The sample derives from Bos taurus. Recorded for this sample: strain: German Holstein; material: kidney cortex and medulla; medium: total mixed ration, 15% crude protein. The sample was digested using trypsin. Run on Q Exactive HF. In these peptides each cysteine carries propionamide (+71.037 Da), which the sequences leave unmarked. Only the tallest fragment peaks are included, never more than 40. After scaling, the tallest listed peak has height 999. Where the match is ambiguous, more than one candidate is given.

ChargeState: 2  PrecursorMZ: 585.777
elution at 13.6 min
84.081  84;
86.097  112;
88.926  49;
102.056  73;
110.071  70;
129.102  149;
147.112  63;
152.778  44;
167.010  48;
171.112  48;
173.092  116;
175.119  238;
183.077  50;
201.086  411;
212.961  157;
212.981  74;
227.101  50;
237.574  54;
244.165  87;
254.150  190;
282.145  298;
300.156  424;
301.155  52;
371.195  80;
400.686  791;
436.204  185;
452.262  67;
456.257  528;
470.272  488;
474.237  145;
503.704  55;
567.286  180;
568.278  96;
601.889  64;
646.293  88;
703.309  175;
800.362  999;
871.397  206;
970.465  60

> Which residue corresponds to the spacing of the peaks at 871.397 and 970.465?
A difference of 99.068 is observed; it matches valine (V), residue mass 99.068.

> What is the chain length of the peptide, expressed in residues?
13 residues long.

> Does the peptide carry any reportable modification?
No, none.

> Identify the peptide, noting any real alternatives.
EAVAPGGDQGGGR
How sure: 99%

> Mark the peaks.
175.119 [y1]; 474.237 [y5]; 646.293 [y7]; 703.309 [y8]; 800.362 [y9]; 400.686 [y9²⁺]; 871.397 [y10]; 436.204 [y10²⁺]; 970.465 [y11]; 201.086 [b2]; 300.156 [b3]; 371.195 [b4]; 183.077 [b2-H2O]; 282.145 [b3-H2O]; 102.056 [a1]; 173.092 [a2]; 171.112 [internal-AV]

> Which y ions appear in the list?
y1, y5, y7, y8, y9, y10 and y11.

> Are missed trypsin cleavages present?
There are none.

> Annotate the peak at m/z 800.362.
m/z 800.362, ion y9, the last 9 residues (PGGDQGGGR), charge 1+.

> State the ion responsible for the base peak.
The peak at m/z 800.362 is the ion y9, which here means the last 9 residues (PGGDQGGGR), charge 1+.